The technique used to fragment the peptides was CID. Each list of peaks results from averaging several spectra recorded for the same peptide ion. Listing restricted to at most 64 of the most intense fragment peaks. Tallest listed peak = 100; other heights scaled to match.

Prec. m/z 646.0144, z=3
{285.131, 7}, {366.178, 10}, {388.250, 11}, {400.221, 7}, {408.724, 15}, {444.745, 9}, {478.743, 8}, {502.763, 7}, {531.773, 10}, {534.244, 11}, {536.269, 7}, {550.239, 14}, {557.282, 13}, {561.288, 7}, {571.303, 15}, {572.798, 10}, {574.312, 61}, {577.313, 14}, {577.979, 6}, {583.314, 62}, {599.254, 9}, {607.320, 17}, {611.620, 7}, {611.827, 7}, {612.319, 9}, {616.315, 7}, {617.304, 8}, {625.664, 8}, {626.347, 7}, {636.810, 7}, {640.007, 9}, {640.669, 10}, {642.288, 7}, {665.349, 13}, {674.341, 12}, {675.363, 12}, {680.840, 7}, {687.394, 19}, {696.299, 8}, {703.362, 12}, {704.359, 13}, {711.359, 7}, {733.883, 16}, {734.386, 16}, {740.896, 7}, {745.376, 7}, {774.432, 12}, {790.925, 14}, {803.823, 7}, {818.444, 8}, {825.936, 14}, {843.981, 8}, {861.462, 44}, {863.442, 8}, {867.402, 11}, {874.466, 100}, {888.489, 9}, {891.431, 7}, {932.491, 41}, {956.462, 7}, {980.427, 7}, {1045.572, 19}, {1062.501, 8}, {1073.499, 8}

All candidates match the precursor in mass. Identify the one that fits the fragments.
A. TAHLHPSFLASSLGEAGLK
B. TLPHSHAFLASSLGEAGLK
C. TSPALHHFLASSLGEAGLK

Final answer: C, TSPALHHFLASSLGEAGLK.

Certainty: 0.99
Labelled peaks: 285.131 [int HF], 388.250 [y4], 502.763 [b9^2], 557.282 [y6-NH3], 572.798 [b11-H2O^2], 574.312 [y6], 583.314 [y17^3], 607.320 [b6], 612.319 [y18^3], 616.315 [b12-H2O^2], 640.007 [parent-H2O^3], 665.349 [y13^2], 687.394 [y7], 703.362 [int PALHHF], 733.883 [y14^2], 734.386 [y14^2 isotope], 774.432 [y8], 825.936 [y16^2], 861.462 [y9], 863.442 [a8], 874.466 [y17^2], 891.431 [b8], 932.491 [y10], 1045.572 [y11]